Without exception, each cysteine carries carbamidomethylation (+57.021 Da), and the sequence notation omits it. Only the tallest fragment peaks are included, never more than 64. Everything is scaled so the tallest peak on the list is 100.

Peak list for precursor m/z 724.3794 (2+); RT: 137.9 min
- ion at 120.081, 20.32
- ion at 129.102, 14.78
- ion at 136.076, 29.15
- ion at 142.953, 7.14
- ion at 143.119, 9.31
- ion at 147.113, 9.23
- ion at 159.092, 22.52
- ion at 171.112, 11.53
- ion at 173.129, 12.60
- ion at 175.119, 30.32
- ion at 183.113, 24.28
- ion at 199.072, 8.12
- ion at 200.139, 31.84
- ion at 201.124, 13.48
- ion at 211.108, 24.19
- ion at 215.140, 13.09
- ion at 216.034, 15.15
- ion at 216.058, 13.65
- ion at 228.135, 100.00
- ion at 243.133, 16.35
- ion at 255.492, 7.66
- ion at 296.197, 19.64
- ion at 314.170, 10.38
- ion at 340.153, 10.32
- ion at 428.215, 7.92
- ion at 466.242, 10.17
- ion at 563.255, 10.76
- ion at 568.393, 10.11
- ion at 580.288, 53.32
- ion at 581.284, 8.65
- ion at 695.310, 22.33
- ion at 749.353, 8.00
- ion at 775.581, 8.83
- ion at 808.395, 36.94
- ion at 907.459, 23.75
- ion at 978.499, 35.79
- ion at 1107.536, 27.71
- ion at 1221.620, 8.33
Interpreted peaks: Y immonium (136.076), internal AV-CO (143.119), internal AV (171.112), y1 (175.119), a2 (200.139), b2-NH3 (211.108), internal IE-CO (215.140), b2 (228.135), internal IE (243.133), internal IEA (314.170), internal NIEA (428.215), y3 (466.242), y4-NH3 (563.255), y4 (580.288), y5 (695.310), y6 (808.395), y7 (907.459), y8 (978.499), y9 (1107.536)
Matches:
#1 LNIEAVLDNYQR - very high
Explained intensity: 68% | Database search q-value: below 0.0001 | Protein: ABC transporter. substrate-binding protein (PMI2947, B4EZP9) | Residues: 108-119 | Species: Proteus mirabilis

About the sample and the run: Species in the dataset: Candida albicans and Proteus mirabilis HI4320. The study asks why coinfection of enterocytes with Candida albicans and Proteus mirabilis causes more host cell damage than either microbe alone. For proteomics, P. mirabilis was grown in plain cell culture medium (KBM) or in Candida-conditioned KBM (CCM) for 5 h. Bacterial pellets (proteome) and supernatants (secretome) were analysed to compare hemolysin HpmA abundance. Sample details: strain: HI4320; medium: KBM cell culture medium; treatment: none (unconditioned medium); time: 5 h. Digestion enzyme: trypsin. The peptides were measured on Q Exactive HF.